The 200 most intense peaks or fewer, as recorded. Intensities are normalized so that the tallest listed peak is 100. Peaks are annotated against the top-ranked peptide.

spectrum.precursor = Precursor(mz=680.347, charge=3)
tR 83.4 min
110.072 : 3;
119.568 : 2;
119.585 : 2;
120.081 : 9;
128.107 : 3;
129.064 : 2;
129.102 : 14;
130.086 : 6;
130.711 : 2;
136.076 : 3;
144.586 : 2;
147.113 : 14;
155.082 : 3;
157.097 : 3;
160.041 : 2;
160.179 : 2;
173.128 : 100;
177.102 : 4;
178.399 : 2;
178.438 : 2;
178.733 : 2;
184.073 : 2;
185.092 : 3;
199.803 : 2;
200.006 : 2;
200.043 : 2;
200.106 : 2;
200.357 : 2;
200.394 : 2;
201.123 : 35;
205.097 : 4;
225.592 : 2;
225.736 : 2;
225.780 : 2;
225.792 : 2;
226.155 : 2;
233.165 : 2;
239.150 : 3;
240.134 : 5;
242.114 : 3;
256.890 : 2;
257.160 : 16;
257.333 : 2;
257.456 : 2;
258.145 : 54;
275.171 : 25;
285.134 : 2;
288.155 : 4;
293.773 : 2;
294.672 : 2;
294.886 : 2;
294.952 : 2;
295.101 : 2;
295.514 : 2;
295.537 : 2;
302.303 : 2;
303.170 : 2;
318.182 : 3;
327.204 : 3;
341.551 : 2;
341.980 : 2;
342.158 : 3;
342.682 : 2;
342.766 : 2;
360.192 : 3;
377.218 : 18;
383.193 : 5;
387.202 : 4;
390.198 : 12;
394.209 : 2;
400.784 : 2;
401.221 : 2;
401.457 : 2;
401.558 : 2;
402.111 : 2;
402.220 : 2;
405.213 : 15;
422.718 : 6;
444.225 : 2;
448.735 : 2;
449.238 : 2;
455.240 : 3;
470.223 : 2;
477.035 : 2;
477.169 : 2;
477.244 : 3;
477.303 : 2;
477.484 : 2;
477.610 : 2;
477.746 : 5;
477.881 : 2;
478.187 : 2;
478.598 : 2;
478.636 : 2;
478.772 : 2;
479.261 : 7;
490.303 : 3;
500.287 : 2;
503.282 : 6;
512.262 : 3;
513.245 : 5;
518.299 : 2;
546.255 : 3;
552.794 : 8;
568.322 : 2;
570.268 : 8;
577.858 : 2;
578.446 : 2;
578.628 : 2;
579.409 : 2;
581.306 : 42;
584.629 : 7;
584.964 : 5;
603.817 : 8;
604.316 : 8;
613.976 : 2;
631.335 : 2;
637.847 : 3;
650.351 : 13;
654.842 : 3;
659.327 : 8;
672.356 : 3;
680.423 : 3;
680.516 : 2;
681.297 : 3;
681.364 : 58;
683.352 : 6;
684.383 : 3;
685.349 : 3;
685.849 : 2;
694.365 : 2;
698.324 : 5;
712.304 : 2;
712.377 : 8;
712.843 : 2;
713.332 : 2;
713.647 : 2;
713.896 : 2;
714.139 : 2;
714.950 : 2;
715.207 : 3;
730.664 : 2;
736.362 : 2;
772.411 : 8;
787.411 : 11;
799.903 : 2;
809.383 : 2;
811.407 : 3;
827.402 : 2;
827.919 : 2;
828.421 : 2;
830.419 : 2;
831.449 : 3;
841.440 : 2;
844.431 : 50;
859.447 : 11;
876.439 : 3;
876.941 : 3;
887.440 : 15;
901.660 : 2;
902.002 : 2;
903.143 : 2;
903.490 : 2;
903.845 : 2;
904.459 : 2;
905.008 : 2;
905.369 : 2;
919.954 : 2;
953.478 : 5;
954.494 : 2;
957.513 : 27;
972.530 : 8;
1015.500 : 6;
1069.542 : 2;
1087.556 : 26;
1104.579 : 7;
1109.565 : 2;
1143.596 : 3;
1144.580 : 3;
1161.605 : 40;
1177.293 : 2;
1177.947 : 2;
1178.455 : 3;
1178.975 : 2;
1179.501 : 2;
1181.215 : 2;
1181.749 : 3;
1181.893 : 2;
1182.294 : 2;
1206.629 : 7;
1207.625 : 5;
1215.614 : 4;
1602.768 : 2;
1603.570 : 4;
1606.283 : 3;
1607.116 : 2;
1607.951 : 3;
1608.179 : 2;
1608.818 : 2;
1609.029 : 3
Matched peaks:
y1	147.113
y7^2+	448.735
y8	953.478
y8^2+	477.244
y10	1109.565
y11	1206.629
y11^2+	603.817
y12^2+	685.349
y15^2+	827.919
y16^2+	876.439
y16^3+	584.629
y17^2+	919.954
b2	201.123
b3	288.155
y1-18	129.102
y1-17	130.086
a2	173.128
int(SPG)	242.114
int(PGLD)	383.193
int(SWL)	387.202
int(PGLDY)	546.255
immonium H	110.072
immonium Y	136.076
y7^2+ isotope	449.238
y16^3+ isotope	584.964
y11^2+ isotope	604.316
y12^2+ isotope	685.849
y15^2+ isotope	828.421
y16^2+ isotope	876.941
y11 isotope	1207.625
Proposed sequence: SISPGLDYPGVGPEHSWLK - moderate
Measured neutral mass: 2038.019 Da

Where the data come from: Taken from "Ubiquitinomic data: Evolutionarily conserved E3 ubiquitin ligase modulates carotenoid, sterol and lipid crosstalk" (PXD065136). Sample organism: Phaffia rhodozyma. Experimental condition: strain: CBS 6938; genotype: wild type; material: cells; time: 12 h culture; extract: K-ε-GG ubiquitin remnant peptide enrichment. Proteins were digested with trypsin. Fragmentation by HCD; spectra measured on Q Exactive HF-X.